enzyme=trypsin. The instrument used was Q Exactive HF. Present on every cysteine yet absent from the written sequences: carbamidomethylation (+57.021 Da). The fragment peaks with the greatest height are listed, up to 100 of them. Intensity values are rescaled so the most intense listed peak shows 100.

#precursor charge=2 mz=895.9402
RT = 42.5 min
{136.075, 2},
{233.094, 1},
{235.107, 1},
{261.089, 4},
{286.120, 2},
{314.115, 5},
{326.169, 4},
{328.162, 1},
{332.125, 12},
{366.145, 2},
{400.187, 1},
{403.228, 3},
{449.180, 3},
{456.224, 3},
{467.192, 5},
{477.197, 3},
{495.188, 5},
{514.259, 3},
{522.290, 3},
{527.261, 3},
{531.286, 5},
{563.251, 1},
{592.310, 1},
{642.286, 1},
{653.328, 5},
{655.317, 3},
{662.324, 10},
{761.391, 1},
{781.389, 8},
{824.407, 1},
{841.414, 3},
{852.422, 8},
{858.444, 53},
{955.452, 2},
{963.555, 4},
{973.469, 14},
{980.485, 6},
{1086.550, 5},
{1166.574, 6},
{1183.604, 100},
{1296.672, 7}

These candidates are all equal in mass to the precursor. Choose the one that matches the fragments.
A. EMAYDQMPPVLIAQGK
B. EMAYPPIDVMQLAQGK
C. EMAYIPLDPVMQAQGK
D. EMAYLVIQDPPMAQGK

C, EMAYIPLDPVMQAQGK.

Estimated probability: 99%
Fragment ions: {"403.228": "y(4)", "531.286": "y(5)", "662.324": "y(6)", "761.391": "y(7)", "858.444": "y(8)", "973.469": "y(9)", "1086.550": "y(10)", "1183.604": "y(11)", "592.310": "y(11)(2+)", "261.089": "b(2)", "332.125": "b(3)", "495.188": "b(4)", "514.259": "y(5)-NH3", "841.414": "y(8)-NH3", "955.452": "y(9)-H2O", "1166.574": "y(11)-NH3", "314.115": "b(3)-H2O", "233.094": "a(2)", "467.192": "a(4)", "235.107": "int(AY)", "326.169": "int(PLD)", "366.145": "int(MAY)", "456.224": "int(PVMQ)", "522.290": "int(PLDPV)", "527.261": "int(PVMQA)", "653.328": "int(PLDPVM)", "655.317": "int(PVMQAQ)", "136.075": "imm(Y)"}